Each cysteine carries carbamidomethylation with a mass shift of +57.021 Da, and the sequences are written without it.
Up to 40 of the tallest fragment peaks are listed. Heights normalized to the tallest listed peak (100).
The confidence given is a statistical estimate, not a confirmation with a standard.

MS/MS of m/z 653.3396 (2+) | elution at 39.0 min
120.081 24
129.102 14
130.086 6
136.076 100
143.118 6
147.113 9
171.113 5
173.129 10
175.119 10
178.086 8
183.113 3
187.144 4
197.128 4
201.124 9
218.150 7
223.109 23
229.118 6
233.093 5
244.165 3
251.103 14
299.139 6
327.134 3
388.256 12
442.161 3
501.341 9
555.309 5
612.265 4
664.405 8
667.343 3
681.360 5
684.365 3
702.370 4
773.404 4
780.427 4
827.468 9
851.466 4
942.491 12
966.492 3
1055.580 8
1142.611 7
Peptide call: YSLDYYLGLAK
Estimated confidence: 0.99
PTMs: none
Molecular formula: C63H92N12O18
Calculated mass: 1304.6653 Da
Error: -0.5 ppm
Explained intensity: 72%
Bond coverage: 9 of 10
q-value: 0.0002
From protein: Pyruvate carboxylase (PYC, Q8JHF6)
Species: Gallus gallus
Order not shown by the fragments: G8-L9
Identified fragments: imm. Y at 136.076, a2 at 223.109, b2 at 251.103, y1-H2O at 129.102, y8 at 942.491, y4 at 388.256, y7 at 827.468, y1 at 147.113, y2-NH3 at 201.124, y5 at 501.341, y6 at 664.405, y9 at 1055.580, y2 at 218.150, y10 at 1142.611, internal YY-CO at 299.139, internal LD at 229.118, internal LG-CO at 143.118, y1-NH3 at 130.086, b2-H2O at 233.093, internal LG at 171.113, internal DYY at 442.161, internal YY at 327.134

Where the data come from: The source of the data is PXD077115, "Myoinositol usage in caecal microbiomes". Species: Gallus gallus. Sample details: material: enrichment culture cell pellet from caecal digesta; treatment: 13C-labelled myo-inositol, 1 mM; dose: 1 mM; time: 8 hour incubation; medium: anaerobic minimal medium, 39 °C. Protease: trypsin. Fragmentation: HCD; instrument: Q Exactive HF.